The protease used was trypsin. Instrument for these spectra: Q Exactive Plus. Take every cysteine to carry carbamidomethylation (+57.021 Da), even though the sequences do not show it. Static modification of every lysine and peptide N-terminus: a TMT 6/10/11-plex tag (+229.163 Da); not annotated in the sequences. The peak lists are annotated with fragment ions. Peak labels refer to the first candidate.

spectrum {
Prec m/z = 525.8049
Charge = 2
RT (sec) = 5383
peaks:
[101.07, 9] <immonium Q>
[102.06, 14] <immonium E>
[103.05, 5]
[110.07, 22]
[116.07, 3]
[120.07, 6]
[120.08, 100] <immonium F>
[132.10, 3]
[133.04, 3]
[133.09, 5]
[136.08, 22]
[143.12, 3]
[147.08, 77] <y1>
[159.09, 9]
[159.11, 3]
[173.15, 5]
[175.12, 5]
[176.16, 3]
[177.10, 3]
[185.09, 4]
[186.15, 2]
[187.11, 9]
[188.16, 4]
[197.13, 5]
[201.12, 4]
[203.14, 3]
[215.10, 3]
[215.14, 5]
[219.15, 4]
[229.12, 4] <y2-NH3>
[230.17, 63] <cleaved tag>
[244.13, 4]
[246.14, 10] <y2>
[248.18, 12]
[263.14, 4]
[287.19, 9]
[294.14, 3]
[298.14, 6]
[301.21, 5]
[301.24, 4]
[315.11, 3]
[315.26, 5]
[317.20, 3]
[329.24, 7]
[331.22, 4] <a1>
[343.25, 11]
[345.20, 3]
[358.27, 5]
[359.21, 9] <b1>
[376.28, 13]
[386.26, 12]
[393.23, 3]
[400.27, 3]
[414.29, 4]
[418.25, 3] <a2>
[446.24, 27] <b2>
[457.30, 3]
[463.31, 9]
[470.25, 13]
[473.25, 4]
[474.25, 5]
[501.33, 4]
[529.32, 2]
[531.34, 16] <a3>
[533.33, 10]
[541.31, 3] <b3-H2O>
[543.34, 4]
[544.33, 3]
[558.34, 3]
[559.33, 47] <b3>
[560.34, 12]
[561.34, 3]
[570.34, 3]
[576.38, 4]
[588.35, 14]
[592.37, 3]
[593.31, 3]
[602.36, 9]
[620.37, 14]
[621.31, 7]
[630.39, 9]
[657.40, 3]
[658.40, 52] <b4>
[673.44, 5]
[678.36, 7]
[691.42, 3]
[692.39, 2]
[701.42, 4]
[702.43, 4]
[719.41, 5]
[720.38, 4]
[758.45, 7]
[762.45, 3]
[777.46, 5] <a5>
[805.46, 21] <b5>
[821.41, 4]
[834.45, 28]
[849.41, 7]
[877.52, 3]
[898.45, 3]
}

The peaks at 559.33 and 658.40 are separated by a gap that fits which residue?
A gap of 99.07 fits valine (V), residue mass 99.07.

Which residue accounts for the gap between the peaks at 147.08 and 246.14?
Observed difference: 99.06. Matching residue: valine (V). Residue mass: 99.07.

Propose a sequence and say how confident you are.
ESLVFVQ - 98%

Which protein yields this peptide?
Alpha-2-macroglobulin (A2M, Q7SIH1, Bos taurus), residues 126 to 132 (other genes whose proteins hold it: 2).

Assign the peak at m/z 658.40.
m/z 658.40 corresponds to b4, i.e. the first 4 residues (ESLV), charge 1+.

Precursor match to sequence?
A theoretical m/z of 525.8053 puts the error at -0.7 ppm.